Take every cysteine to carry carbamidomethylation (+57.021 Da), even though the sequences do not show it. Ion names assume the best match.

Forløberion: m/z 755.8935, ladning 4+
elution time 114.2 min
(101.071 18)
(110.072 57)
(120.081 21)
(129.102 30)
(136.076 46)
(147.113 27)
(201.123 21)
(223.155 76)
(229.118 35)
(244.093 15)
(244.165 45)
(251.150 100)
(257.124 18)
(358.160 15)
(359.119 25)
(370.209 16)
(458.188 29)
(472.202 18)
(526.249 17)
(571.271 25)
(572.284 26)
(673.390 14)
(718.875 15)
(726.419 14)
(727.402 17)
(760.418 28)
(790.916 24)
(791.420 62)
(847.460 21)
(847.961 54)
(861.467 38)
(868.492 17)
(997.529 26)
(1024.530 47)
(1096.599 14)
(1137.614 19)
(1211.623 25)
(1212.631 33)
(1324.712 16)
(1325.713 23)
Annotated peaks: {"b2+": 251.15, "a2+": 223.16, "imm H": 110.07, "y10+": 1024.53, "imm Y": 136.08, "y2+": 244.17, "y9+": 861.47, "y1-H2O+": 129.10, "y8+": 760.42, "y1+": 147.11, "imm F": 120.08, "y11+": 1137.61, "y7+": 673.39}
Candidates:
1. HLPSHPDKGFTDKLFYIYTSGTTGLPK (confidence 90%)
Modified residues: none; Molecular formula: C141H210N34O40; Theoretical neutral mass: 3019.5444 Da; Precursor mass error: +0.2 ppm; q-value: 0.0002; From protein: Long-chain fatty acid transport protein 4 (Slc27a4, Q91VE0); Protein's organism: Mus musculus; Measured neutral mass: 3019.545 Da

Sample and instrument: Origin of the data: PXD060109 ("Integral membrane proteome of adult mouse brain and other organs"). Source species: Mus musculus. Conditions of this sample: genotype: wild type; material: intestine; extract: integral membrane fraction (carbonate-extracted); time: adult. The sample was digested using trypsin.